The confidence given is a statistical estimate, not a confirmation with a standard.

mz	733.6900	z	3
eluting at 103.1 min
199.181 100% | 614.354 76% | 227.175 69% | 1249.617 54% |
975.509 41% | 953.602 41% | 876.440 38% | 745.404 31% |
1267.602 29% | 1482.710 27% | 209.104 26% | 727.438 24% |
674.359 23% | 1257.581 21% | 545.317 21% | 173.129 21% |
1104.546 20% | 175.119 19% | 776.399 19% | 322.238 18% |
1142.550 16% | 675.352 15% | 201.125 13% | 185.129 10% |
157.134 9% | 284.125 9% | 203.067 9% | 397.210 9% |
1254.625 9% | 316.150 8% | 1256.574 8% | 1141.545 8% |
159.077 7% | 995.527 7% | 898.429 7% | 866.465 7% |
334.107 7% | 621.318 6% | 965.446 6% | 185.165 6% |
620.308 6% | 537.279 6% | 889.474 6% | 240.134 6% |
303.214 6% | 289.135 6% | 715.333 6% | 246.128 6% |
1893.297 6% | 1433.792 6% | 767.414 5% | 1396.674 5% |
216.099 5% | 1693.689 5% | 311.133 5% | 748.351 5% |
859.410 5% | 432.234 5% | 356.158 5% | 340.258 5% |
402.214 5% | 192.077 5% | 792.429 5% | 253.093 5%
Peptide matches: {"ILSDMRSQ(deam)YEVMAEQNRK": "uncertain, 60%", "ILSDMRSQYEVMAEQNRK picked at isotope +1": "outside chance, 25%", "ILSDMR(cit)SQYEVMAEQNRK": "outside chance, 15%"}
Measured neutral mass: 2198.048 Da
Fragment matches, assuming the first:
m/z 173.13: LS-CO internal
m/z 199.18: a_2
m/z 201.13: LS internal
m/z 203.07: SD internal
m/z 227.18: b_2
m/z 303.21: y_2
m/z 316.15: LSD internal
m/z 334.11: SDM internal
m/z 402.21: b_7^2
m/z 545.32: y_4
m/z 674.36: y_5
m/z 745.40: y_6
m/z 859.41: y_7-NH3
m/z 876.44: y_7
m/z 975.51: y_8
m/z 1104.55: y_9
m/z 1249.62: y_10-H2O
m/z 1267.60: y_10
m/z 1396.67: y_11

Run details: The material is from Homo sapiens. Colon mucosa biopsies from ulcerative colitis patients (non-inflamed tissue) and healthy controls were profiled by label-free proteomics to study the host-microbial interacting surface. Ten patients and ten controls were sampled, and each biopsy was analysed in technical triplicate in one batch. Experimental condition: material: colon mucosa biopsy (sigmoid); clinical group: healthy control; method: nanoLC C18, Q Exactive Plus, positive DDA, label-free. The peptides come from proteins digested with trypsin. Fragmentation: HCD.